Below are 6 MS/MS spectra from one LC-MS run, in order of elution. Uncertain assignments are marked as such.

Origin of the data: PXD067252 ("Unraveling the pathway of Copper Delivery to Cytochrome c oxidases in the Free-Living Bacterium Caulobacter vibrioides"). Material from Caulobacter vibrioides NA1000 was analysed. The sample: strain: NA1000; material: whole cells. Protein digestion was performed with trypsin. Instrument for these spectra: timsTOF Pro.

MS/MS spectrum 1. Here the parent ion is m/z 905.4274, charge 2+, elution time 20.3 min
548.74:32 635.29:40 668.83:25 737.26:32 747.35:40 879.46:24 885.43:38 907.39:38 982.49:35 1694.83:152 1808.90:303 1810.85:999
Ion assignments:
635.29	y6
885.43	y8
907.39	b8-H2O
982.49	y9
1694.83	y15
Possible peptides: {"DPAVEC(+57.02)RPIHQMSGGR": "90%"}
Backbone bonds with an ion: 4 of 15 | From protein: Acyl-CoA dehydrogenase (CCNA_02563, A0A0H3C9E8)

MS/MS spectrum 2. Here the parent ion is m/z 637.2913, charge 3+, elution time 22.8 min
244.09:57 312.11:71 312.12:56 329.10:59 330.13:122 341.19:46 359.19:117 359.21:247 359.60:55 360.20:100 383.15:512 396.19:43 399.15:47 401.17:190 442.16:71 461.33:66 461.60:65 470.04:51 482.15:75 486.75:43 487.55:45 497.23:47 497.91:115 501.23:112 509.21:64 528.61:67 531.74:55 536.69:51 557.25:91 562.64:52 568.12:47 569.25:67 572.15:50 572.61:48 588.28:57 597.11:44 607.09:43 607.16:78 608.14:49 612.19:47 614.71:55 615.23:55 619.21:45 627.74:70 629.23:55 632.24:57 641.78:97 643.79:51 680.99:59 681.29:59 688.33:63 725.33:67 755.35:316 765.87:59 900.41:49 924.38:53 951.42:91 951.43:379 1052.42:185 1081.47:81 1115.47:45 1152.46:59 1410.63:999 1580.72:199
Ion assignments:
312.12	b3-H2O
330.13	b3
341.19	y3-H2O
359.21	y3
383.15	b4-H2O
401.17	b4
531.74	y10-H2O 2+
557.25	b6
588.28	y6
641.78	y12 2+
681.29	b14-H2O 2+
725.33	y7
755.35	y15 2+
951.43	y9
1410.63	y14
1580.72	y16
Possible peptides: {"(+42.01)-ADTAVGATTEPEHGGDPSR": "99%"}
Backbone bonds with an ion: 9 of 18 | From protein: Ubiquinol-cytochrome c reductase iron-sulfur subunit (CCNA_00505, A0A0H3C5K1)

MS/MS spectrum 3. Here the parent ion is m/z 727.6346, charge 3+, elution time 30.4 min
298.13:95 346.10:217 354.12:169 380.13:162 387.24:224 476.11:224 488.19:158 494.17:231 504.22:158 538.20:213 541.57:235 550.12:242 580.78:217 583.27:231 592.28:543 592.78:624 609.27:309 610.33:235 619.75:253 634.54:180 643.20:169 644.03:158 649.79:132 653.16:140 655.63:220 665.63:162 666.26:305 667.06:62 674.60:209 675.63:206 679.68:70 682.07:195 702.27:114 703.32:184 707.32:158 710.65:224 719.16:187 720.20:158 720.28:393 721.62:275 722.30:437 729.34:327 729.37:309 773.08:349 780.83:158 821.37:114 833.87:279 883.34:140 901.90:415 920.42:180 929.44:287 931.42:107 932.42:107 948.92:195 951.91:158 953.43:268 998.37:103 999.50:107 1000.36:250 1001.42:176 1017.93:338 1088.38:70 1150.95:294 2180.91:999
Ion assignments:
380.13	b3
583.27	y10-H2O 2+
592.28	y10 2+
592.78	y10 2+ M+1
649.79	y11 2+
721.62	prec-H2O 3+
722.30	y6
821.37	y7
883.34	b7
931.42	y8-H2O
932.42	y8-NH3
951.91	y16 2+
998.37	b8
2180.91	prec
Possible peptides: {"MM(+15.99)TM(+15.99)NLEDPHQVEDAMEK": "50%", "M(+15.99)MTM(+15.99)NLEDPHQVEDAMEK": "40%"}
From protein: Chemotaxis motA protein (motA, A0A0H3C5K4)

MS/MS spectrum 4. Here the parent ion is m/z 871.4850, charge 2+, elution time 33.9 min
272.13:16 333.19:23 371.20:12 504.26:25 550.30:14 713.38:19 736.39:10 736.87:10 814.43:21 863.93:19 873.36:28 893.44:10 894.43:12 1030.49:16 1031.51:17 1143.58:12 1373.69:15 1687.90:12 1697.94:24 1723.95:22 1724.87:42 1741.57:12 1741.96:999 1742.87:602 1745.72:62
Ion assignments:
333.19	y2
371.20	b4-H2O
504.26	y4
1741.96	prec
Possible peptides: {"TLSSTTPRPLIAGNWK": "60%", "anything else": "40%"}
Probably mixed in: DGVVTQLHVEDAGQFK, charge 2, m/z 871.94; its peaks: y5 550.30, b7 713.38, y8 893.44, y9 1030.49, y10 1143.58

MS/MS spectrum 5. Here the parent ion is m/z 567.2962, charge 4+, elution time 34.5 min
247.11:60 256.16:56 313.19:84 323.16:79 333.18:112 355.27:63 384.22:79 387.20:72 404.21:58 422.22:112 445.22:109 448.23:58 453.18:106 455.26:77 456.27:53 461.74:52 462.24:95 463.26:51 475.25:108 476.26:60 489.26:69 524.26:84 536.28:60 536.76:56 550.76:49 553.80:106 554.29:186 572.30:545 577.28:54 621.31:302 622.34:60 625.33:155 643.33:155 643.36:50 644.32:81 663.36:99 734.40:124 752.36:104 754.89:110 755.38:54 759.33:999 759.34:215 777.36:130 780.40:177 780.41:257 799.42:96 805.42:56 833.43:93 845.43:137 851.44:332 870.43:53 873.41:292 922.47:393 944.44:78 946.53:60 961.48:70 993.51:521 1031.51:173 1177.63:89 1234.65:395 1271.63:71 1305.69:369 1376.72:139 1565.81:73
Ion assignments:
256.16	int. LAA
313.19	int. LAAG
333.18	y3
404.21	y4
445.22	b4-NH3
453.18	int. HAED
461.74	y10 2+
475.25	y5
536.76	b11-NH3 2+
553.80	y12 2+
554.29	y6-H2O
572.30	y6
625.33	y7-H2O
643.33	y7
644.32	b6-H2O
759.34	b7-H2O
777.36	b7
780.40	y8
833.43	y9-H2O
851.44	y9
873.41	b8-NH3
922.47	y10
944.44	b9-NH3
961.48	b9
993.51	y11
1177.63	y13
1234.65	y14
1305.69	y15
1376.72	y16
Possible peptides: {"QPVHAEDLAAGALAAAHAPAAADK": "99%"}
Backbone bonds with an ion: 15 of 23 | From protein: NADH-ubiquinone oxidoreductase (CCNA_03538, A0A0H3CF78)

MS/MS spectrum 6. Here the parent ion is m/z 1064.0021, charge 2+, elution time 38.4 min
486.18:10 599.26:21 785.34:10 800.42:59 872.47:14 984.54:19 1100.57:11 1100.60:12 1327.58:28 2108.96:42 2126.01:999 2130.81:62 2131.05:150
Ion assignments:
486.18	b5
599.26	b6
785.34	b7
800.42	y7
984.54	y9
1327.58	b12
Possible peptides: {"APDSDLWNEDLAPTVEAQR": "90%"}
Backbone bonds with an ion: 5 of 18 | From protein: Nucleobase-cation-symport-1 (NCS1) transporter (CCNA_02432, A0A0H3C9R7)